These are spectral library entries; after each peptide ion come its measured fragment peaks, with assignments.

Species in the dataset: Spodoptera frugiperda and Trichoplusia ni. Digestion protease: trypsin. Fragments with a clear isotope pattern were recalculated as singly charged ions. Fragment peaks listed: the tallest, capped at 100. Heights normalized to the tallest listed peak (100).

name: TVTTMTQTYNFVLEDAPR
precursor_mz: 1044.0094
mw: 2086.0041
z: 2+
mz_array: [133.305, 173.128, 175.119, 178.210, 185.091, 185.130, 191.670, 201.084, 201.123, 272.171, 303.178, 314.170, 316.135, 343.210, 385.208, 458.244, 587.269, 700.366, 799.439, 902.508, 905.071, 931.492, 946.514, 1002.523, 1060.555, 1115.624, 1147.579, 1218.611, 1223.613, 1228.687, 1324.658, 1331.706, 1342.700, 1429.781, 1452.714, 1453.701, 1528.866, 1553.771, 1574.809, 1599.892, 1684.779, 1989.382]
intensity_array: [8, 35, 8, 23, 10, 11, 10, 10, 43, 17, 9, 10, 12, 43, 41, 10, 14, 43, 14, 11, 11, 51, 12, 65, 38, 65, 38, 56, 50, 14, 100, 20, 14, 69, 34, 39, 19, 86, 15, 18, 11, 17]
label: [null, "a2", "y1", null, null, null, null, null, "b2", "y2", null, null, null, "y3", "b4-H2O", "y4", "y5", "y6", "y7", null, null, null, "y8", null, "y9", null, null, null, "y10", null, "y11", null, null, null, "y12", null, null, "y13", null, null, "y14", null]
Est. probability: 0.99

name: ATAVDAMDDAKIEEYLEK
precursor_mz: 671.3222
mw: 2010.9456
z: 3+
mz_array: [120.081, 127.087, 129.102, 130.086, 136.076, 143.118, 145.097, 147.113, 155.082, 159.077, 171.113, 173.092, 178.209, 181.097, 187.071, 200.140, 213.087, 215.103, 226.119, 240.135, 243.134, 244.130, 247.076, 258.145, 276.156, 286.140, 315.204, 318.114, 343.200, 357.178, 362.103, 389.240, 433.139, 535.246, 552.304, 619.202, 628.343, 676.832, 677.340, 681.348, 710.386, 718.273, 776.420, 810.390, 860.391, 905.449, 923.476, 976.468, 1051.567, 1118.474, 1122.601, 1122.610, 1217.506, 1237.636, 1281.533, 1288.583, 1307.721, 1308.681, 1334.656, 1352.657, 1380.581, 1394.606, 1483.698, 1485.678, 1554.736, 1555.760, 1651.738, 1653.771, 1669.763, 1768.832, 1839.871, 1940.923]
intensity_array: [2, 5, 10, 4, 4, 12, 23, 9, 24, 3, 6, 23, 1, 3, 3, 1, 1, 4, 33, 3, 1, 5, 1, 9, 12, 14, 4, 2, 1, 4, 3, 8, 5, 1, 10, 3, 2, 4, 5, 6, 2, 2, 2, 16, 3, 2, 25, 3, 15, 4, 14, 3, 2, 16, 4, 1, 2, 2, 2, 24, 1, 2, 26, 2, 38, 3, 5, 2, 100, 48, 50, 2]
label: [null, null, "y1-H2O", "y1-NH3", "Imm-Y", "internal-AV-CO", "a2", "y1", "b2-H2O", "internal-DA-CO", "internal-AV", "b2", null, null, "internal-DA", "internal-AK", null, "internal-VD", "b3-H2O", null, "internal-IE", "b3", "internal-MD", "y2-H2O", "y2", "internal-AVD", "a4", "internal-DAM", "b4", "internal-AVDA", "internal-MDD", "y3", "internal-DAMD", null, "y4", null, null, "y11^2", "y11^2 isotope", "y5", null, null, null, "y6", "b16-NH3^2", null, "y7", null, "y8", null, "y9", null, null, "y10", null, null, null, null, "y11-H2O", "y11", null, null, "y12", null, "y13", null, null, null, "y14", "y15", "y16", "y17"]
Est. probability: 0.99

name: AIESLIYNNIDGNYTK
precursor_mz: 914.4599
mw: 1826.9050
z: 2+
mz_array: [129.103, 130.087, 136.076, 147.113, 157.119, 157.134, 173.129, 178.210, 185.129, 185.148, 199.072, 199.182, 201.124, 217.081, 225.197, 227.175, 229.093, 243.133, 248.161, 249.160, 253.192, 254.150, 266.151, 272.162, 278.113, 294.145, 312.156, 314.172, 314.209, 330.166, 356.181, 358.162, 367.235, 382.233, 383.193, 385.247, 392.157, 397.245, 401.203, 411.225, 415.256, 425.238, 443.252, 451.256, 453.234, 468.282, 469.267, 477.248, 486.293, 496.278, 505.243, 514.290, 525.267, 551.215, 563.245, 582.289, 609.358, 618.325, 620.270, 627.370, 659.343, 660.263, 662.279, 679.305, 680.293, 697.315, 757.280, 774.304, 791.337, 793.373, 810.400, 906.442, 907.421, 924.444, 937.371, 954.398, 1003.449, 1004.424, 1020.462, 1022.452, 1038.486, 1049.453, 1166.515, 1167.506, 1183.536, 1184.526, 1201.550, 1212.520, 1279.593, 1297.615, 1314.633, 1427.716, 1497.725, 1514.750, 1626.769, 1643.800]
intensity_array: [1, 1, 3, 3, 1, 36, 1, 2, 34, 1, 6, 1, 5, 4, 3, 1, 2, 5, 10, 1, 5, 5, 2, 2, 4, 2, 21, 11, 3, 11, 3, 3, 9, 3, 38, 2, 4, 3, 25, 9, 3, 5, 3, 3, 2, 7, 5, 2, 10, 24, 4, 14, 5, 2, 1, 37, 1, 2, 2, 3, 1, 1, 3, 2, 3, 31, 1, 4, 4, 1, 14, 1, 4, 20, 2, 2, 1, 2, 11, 3, 43, 3, 2, 2, 4, 17, 100, 2, 2, 10, 58, 7, 1, 14, 1, 8]
label: ["y1-H2O", "y1-NH3", "Imm-Y", "y1", null, "a2", "internal-SL-CO", null, "b2", null, "internal-ES-H2O", "internal-LI-CO", "internal-SL", "internal-ES", null, "internal-LI", "internal-NN", "internal-IE", "y2", null, null, null, null, null, "internal-YN", null, "internal-IES-H2O", "b3", "internal-SLI", "internal-IES", null, null, null, null, "b4-H2O", null, "internal-YNN", null, "b4", "y3", null, null, "internal-IESL", null, null, null, null, null, "a5", "b5-H2O", "internal-IYNN", "b5", "y4", null, null, "y5", "b6-H2O", null, null, "b6", null, null, null, "y6-H2O", "y6-NH3", "y6", null, null, null, "y7-NH3", "y7", null, "y8-NH3", "y8", null, null, null, null, null, null, "y9", null, null, null, "y10-H2O", "y10-NH3", "y10", null, null, "y11-NH3", "y11", "y12", "y13-NH3", "y13", "y14-NH3", "y14"]
Est. probability: 0.99

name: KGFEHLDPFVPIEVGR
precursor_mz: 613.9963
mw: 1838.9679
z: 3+
mz_array: [120.081, 129.102, 136.076, 147.113, 175.119, 183.149, 193.097, 199.181, 211.144, 217.134, 221.091, 245.129, 331.208, 334.175, 340.189, 344.196, 355.070, 356.070, 357.068, 359.065, 366.177, 405.692, 460.252, 465.230, 573.336, 599.293, 604.828, 653.359, 670.388, 674.383, 699.312, 712.381, 769.456, 778.420, 779.431, 809.392, 827.240, 827.405, 837.445, 838.443, 892.507, 893.512, 924.458, 929.448, 950.540, 951.540, 1006.596, 1013.583, 1043.531, 1071.528, 1170.594]
intensity_array: [3, 1, 2, 1, 2, 5, 6, 2, 3, 7, 5, 5, 3, 4, 3, 1, 1, 2, 8, 3, 1, 1, 12, 1, 7, 2, 3, 1, 100, 2, 2, 2, 6, 1, 16, 6, 1, 37, 2, 3, 4, 6, 14, 1, 1, 1, 4, 10, 16, 35, 15]
label: ["Imm-F", null, null, null, "y1", "internal-PI-CO", null, null, "internal-PI", "internal-PF-CO", null, "internal-PF", "y3", null, "internal-PIE", "internal-PFV", null, null, null, null, "internal-HLD", "b7-NH3^2", "y4", null, "y5", "b5", null, "y6-NH3", "y6", null, null, "b6", "y7", null, null, "b7-H2O", null, "b7", null, null, null, null, "b8", null, null, null, null, "y9", "a9", "b9", "b10"]
Est. probability: 0.99

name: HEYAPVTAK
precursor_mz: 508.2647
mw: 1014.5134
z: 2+
mz_array: [129.101, 147.112, 147.388, 147.399, 147.422, 178.234, 218.149, 239.114, 248.160, 267.110, 302.060, 319.197, 322.115, 344.210, 459.727, 515.322, 749.416, 878.466, 911.032]
intensity_array: [19, 49, 19, 71, 14, 37, 13, 15, 20, 46, 16, 21, 15, 17, 100, 22, 26, 29, 15]
label: ["y1-H2O", "y1", null, null, null, null, "y2", "a2", null, "b2", null, "y3", null, null, null, "y5", "y7", "y8", null]
Est. probability: 0.99

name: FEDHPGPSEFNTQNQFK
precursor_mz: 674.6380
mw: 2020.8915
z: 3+
mz_array: [120.081, 129.103, 130.087, 147.113, 155.081, 216.099, 225.099, 226.082, 230.114, 231.113, 243.108, 249.123, 253.093, 262.119, 277.118, 294.181, 314.135, 321.155, 326.146, 339.167, 354.141, 371.167, 373.150, 382.135, 404.231, 405.215, 422.243, 425.182, 431.215, 431.709, 440.214, 450.199, 458.204, 468.210, 472.217, 484.713, 485.224, 501.208, 505.246, 519.255, 529.205, 536.285, 569.235, 573.245, 586.255, 587.272, 597.263, 605.266, 615.277, 626.260, 630.288, 645.876, 646.346, 647.319, 664.344, 671.285, 683.281, 687.307, 702.289, 716.305, 720.296, 729.321, 748.372, 752.339, 765.391, 775.368, 821.354, 831.331, 839.360, 844.402, 845.381, 849.351, 861.419, 862.408, 865.386, 867.364, 879.434, 890.405, 950.404, 968.411, 978.399, 980.376, 992.441, 996.407, 1009.477, 1026.505, 1115.477, 1138.512, 1143.473, 1145.492, 1155.531, 1257.516, 1458.669, 1475.687, 1476.671, 1493.714, 1583.653, 1596.730, 1857.825, 1989.420]
intensity_array: [96, 6, 8, 13, 4, 3, 8, 3, 4, 4, 7, 19, 8, 7, 7, 20, 3, 3, 3, 4, 6, 3, 2, 6, 4, 12, 6, 3, 6, 5, 5, 7, 3, 12, 3, 4, 3, 25, 3, 10, 29, 33, 2, 3, 3, 4, 3, 2, 6, 3, 3, 4, 4, 20, 27, 3, 29, 4, 6, 3, 10, 6, 5, 5, 54, 4, 2, 6, 3, 3, 7, 28, 10, 40, 3, 23, 53, 3, 9, 25, 26, 2, 3, 100, 20, 18, 22, 2, 27, 3, 3, 9, 8, 12, 2, 12, 3, 2, 4, 2]
label: ["Imm-F", "y1-H2O", "y1-NH3", "y1", "internal-PG", "internal-NT", "internal-DH-CO", null, "internal-TQ", null, "internal-QN", "a2", "internal-DH", "internal-FN", "b2", "y2", "internal-PSE", null, null, "internal-PGPS", null, "internal-QNQ", null, "internal-EDH", "y3-H2O", "y3-NH3", "y3", "b8-H2O^2", "y7-H2O^2", "y7-NH3^2", "y7^2", null, "internal-NTQN", "internal-PGPSE", "internal-TQNQ", null, null, "a4", "y8-NH3^2", "y4-NH3", "b4", "y4", null, null, null, null, null, null, "internal-PGPSEF", "b5", null, null, null, "y5-NH3", "y5", null, "b6", null, null, null, null, null, "y6-NH3", null, "y6", null, null, null, null, null, null, "b8-H2O", "y7-H2O", "y7-NH3", null, "b8", "y7", null, null, "a9", "b9-H2O", null, null, "b9", "y8-NH3", "y8", "a10", "y9-NH3", "b10", null, "y9", "b11", null, "y13-H2O", "y13-NH3", "y13", "b14-NH3", null, "y16-NH3", null]
Est. probability: 0.99